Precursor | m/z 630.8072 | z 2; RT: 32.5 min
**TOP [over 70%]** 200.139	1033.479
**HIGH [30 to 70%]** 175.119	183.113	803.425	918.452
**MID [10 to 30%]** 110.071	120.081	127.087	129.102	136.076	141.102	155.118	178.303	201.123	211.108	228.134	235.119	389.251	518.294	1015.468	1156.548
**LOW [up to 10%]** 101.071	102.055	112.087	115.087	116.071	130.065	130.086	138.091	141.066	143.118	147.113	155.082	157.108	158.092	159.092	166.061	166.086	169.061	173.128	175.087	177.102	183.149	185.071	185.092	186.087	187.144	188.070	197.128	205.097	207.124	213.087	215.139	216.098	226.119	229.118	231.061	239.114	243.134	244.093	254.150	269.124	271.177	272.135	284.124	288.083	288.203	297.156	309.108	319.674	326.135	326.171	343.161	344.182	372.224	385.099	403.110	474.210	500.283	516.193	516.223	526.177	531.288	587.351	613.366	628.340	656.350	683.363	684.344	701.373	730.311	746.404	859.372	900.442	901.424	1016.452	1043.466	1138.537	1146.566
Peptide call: NLDDGDLETLR, 0.99
Mods: none
Theoretical neutral mass: 1259.5994 Da
Mass error: +0.4 ppm
Species: Scylla paramamosain
Order not shown by the fragments: D6-L7
Fragment ions:
  175.119 y(1)
  288.203 y(2)
  389.251 y(3)
  518.294 y(4)
  746.404 y(6)
  803.425 y(7)
  918.452 y(8)
  1033.479 y(9)
  1146.566 y(10)
  228.134 b(2)
  343.161 b(3)
  157.108 y(1)-H2O
  158.092 y(1)-NH3
  271.177 y(2)-NH3
  372.224 y(3)-NH3
  500.283 y(4)-H2O
  613.366 y(5)-H2O
  900.442 y(8)-H2O
  901.424 y(8)-NH3
  1015.468 y(9)-H2O
  1016.452 y(9)-NH3
  211.108 b(2)-NH3
  326.135 b(3)-NH3
  200.139 a(2)
  187.144 int. TL-CO
  197.128 int. TL-H2O
  201.123 int. LD-CO
  215.139 int. TL
  229.118 int. LD
  231.061 int. DD
  243.134 int. LE
  288.083 int. DDG
  326.171 int. LET-H2O
  344.182 int. LET
  403.110 int. DDGD
  102.055 immonium E
  112.087 immonium R-NH3

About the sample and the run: Sample: Scylla paramamosain. Proteins were proteolysed with trypsin. MS/MS on Orbitrap Fusion Lumos, fragmentation by HCD.